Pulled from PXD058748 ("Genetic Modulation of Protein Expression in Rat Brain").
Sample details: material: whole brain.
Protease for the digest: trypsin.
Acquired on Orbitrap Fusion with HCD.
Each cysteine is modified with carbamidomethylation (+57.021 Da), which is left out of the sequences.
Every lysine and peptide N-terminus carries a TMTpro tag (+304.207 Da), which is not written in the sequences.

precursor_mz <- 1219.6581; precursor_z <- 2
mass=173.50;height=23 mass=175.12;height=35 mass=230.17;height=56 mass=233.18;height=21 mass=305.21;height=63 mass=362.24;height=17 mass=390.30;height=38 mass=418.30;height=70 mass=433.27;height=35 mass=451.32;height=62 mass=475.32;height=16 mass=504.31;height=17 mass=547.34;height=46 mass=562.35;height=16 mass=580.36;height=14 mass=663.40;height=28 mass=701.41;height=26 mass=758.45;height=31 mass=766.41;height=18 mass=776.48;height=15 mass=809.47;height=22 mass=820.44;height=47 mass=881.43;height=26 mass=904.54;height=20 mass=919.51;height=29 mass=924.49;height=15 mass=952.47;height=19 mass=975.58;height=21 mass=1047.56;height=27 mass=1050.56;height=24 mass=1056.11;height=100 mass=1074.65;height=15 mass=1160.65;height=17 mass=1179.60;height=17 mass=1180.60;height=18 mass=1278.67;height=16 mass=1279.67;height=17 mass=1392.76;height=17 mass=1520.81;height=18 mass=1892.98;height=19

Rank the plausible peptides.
{"LEGSEVQLVEYEASAAGLIR": "secure, 99%"}

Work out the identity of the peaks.
175.12 is y1 | 305.21 is whole tag | 390.30 is a1 | 418.30 is b1 | 547.34 is b2 | 758.45 is y8 | 820.44 is b5 | 919.51 is b6 | 1047.56 is b7 | 1050.56 is y10 | 1160.65 is b8 | 1179.60 is y11 | 1180.60 is y11 iso1 | 1278.67 is y12 | 1279.67 is y12 iso1

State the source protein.
Dipeptidyl peptidase 3 (Dpp3, O55096), residues 679 to 698 (other genes whose proteins hold it: 2).